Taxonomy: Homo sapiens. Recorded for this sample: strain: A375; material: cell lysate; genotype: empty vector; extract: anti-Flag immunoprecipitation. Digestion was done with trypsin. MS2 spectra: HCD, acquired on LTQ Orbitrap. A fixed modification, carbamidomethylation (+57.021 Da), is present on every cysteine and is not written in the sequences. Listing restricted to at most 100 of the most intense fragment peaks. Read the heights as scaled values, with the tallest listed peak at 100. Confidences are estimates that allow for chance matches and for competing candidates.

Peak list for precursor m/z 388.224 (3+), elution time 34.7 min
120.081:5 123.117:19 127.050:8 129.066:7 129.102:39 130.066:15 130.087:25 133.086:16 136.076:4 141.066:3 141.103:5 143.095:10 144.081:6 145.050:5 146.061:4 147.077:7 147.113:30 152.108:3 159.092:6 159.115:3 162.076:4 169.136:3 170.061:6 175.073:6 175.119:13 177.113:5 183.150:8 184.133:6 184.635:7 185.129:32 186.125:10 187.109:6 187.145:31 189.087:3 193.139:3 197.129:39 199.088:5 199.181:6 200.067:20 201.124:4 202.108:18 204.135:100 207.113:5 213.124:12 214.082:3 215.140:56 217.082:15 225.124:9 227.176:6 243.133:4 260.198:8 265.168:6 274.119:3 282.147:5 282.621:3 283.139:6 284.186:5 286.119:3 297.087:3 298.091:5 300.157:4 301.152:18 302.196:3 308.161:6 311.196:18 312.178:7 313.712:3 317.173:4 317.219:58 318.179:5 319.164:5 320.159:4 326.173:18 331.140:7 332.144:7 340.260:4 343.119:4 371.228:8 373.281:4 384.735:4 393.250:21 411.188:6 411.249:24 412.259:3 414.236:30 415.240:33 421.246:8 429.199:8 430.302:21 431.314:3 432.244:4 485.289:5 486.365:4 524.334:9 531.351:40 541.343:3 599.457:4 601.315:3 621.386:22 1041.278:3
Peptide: [+26.0157]-SVSELPIVHR
Chance of being right: 30%
Alternative assignments: none
Fragment assignments: 175.119 [y1], 185.129 [a2], 213.124 [b2], 282.147 [b3-H2O], 300.157 [b3], 311.196 [y5++], 312.178 [y2], 411.188 [b4-H2O], 411.249 [y3], 429.199 [b4], 524.334 [y4], 621.386 [y5]